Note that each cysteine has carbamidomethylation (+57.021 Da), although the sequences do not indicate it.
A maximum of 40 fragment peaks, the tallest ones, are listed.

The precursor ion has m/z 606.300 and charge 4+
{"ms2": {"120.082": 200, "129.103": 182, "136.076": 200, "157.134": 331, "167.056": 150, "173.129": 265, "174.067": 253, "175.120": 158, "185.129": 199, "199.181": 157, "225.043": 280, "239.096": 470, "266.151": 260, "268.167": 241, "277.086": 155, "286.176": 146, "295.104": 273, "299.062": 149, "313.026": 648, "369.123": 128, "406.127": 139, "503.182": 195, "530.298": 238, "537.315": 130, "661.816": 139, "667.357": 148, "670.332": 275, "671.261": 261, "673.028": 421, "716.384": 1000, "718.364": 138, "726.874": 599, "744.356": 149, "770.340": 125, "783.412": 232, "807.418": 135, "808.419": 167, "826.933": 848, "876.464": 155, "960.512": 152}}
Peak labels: 530.298 y5 | 667.357 y6 | 670.332 y11²⁺ | 726.874 y12²⁺ | 783.412 y13²⁺ | 826.933 y14²⁺ | 876.464 y15²⁺ | 960.512 y17²⁺ | 673.028 y18³⁺ | 277.086 b2 | 406.127 b3 | 503.182 b4 | 770.340 b7 | 129.103 y1-H2O | 661.816 y11-NH3²⁺ | 718.364 y12-NH3²⁺ | 266.151 internal PPA | 268.167 internal PAV
Proposed peptide: M[+15.9949]EEPPAVSLLQDWSRHPQGTK
Chance of being right: 99%
Runners-up: none close
PTMs: oxidation on M1
Formula: C105H164N30O34S
Explained intensity: 44%
Protein match: Spindlin interactor and repressor of chromatin-binding protein (SPINDOC, Q9BUA3)
Residues: 330-350
Precursor neutral mass: 2421.171 Da
Stretches of unproven order: M1-E2, P5-A6, Q11-R15, P17-K21

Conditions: Species: Homo sapiens. For digestion, trypsin was used. The data were collected using HCD fragmentation.